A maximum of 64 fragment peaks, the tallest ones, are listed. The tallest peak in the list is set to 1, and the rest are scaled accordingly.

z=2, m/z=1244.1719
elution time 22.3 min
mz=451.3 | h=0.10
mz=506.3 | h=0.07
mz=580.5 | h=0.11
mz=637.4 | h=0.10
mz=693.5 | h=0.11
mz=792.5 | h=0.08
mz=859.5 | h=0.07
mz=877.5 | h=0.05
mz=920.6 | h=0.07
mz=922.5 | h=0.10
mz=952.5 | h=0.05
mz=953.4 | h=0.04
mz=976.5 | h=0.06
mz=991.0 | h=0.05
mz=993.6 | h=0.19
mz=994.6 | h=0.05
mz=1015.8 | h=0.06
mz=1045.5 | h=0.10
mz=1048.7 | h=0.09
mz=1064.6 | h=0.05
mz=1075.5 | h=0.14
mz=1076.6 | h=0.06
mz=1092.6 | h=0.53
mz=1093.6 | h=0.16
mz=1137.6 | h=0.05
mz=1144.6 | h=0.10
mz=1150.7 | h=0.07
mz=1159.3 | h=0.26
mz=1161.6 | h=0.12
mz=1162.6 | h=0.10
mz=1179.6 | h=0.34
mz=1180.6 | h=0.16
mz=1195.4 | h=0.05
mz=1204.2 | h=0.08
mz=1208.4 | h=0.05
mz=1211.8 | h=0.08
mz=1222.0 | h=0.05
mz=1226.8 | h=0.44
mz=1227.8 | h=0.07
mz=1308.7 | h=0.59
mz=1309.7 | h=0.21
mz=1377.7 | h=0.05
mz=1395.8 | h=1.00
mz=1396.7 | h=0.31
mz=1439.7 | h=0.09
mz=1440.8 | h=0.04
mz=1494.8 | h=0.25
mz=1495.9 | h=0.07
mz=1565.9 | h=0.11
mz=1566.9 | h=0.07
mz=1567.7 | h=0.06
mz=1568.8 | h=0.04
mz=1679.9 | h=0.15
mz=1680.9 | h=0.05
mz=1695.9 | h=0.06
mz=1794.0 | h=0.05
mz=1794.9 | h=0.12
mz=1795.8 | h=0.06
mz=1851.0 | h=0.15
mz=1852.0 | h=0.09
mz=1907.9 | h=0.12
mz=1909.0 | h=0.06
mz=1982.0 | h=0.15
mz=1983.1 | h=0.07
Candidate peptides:
- LGHVVMGNNAVSPYQQVIEK(+304.21)	0.99
Modified residues: a TMTpro tag on K20; Precursor mass error: +0.7 ppm; Intensity explained: 83%; Bonds covered: 16 of 19; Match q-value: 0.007; From protein: Eukaryotic translation initiation factor 3 subunit E (EIF3E, P60228); Observed mass: 2486.329 Da
Peak labels: 1395.8 y9; 1308.7 y8; 1092.6 b11; 1179.6 b12; 1396.7 y9 iso1; 1159.3 y18^2+; 1494.8 y10; 1309.7 y8 iso1; 993.6 b10; 1180.6 b12 iso1; 1093.6 b11 iso1; 1851.0 y14; 1982.0 y15; 1679.9 y12; 1075.5 b11-NH3; 1907.9 b18; 1161.6 b12-H2O; 1794.9 b17; 1565.9 y11; 693.5 y3; 580.5 y2; 451.3 y1; 922.5 b9; 637.4 b6; 1439.7 b14; 1048.7 y6; 1852.0 y14 iso1; 792.5 y4; 1211.8 y7; 1495.9 y10 iso1; 506.3 b5; 1983.1 y15 iso1; 920.6 y5; 1566.9 y11 iso1; 1695.9 b16; 1909.0 b18 iso1; 1795.8 b17 iso1; 976.5 b10-NH3; 1567.7 b15; 1076.6 b11-NH3 iso1; 1064.6 a11; 1377.7 y9-H2O; 1794.0 y13; 1680.9 y12 iso1; 994.6 b10 iso1; 1440.8 b14 iso1; 1568.8 b15 iso1

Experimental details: Taxon: Homo sapiens. The proteins underwent trypsin digestion. Run on Orbitrap Fusion Lumos, fragmented with CID. The fragment scans are low resolution (about ±0.5 m/z).